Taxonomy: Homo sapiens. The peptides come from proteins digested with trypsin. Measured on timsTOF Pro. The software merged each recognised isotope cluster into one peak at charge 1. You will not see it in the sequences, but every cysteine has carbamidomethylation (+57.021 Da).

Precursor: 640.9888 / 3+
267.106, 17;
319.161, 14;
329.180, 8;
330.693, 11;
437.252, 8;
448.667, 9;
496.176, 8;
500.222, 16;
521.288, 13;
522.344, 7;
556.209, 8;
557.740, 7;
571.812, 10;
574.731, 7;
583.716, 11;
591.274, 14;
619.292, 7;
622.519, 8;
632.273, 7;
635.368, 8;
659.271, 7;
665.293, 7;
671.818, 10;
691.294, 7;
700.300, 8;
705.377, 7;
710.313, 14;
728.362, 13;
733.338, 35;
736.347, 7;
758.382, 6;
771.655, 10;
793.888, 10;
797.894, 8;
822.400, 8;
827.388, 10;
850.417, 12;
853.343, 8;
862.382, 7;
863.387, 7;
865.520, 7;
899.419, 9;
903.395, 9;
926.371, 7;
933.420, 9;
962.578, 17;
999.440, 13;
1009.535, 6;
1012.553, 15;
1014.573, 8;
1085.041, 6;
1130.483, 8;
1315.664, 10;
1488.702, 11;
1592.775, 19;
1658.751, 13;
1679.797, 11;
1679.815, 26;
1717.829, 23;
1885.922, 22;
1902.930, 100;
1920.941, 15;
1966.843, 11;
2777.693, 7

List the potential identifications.
  QISHLVIMHEEGEVDGK: almost certain

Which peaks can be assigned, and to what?
319.161 = y3, 329.180 = b3, 330.693 = b6-H2O 2+, 437.252 = SHLV internal, 500.222 = y9 2+, 521.288 = b9-H2O 2+, 671.818 = y12 2+, 728.362 = y13 2+, 733.338 = y7, 850.417 = b15-H2O 2+, 862.382 = y8, 863.387 = y8 isotope, 999.440 = y9, 1130.483 = y10, 1592.775 = y14, 1679.797 = y15, 1717.829 = b15, 1920.941 = prec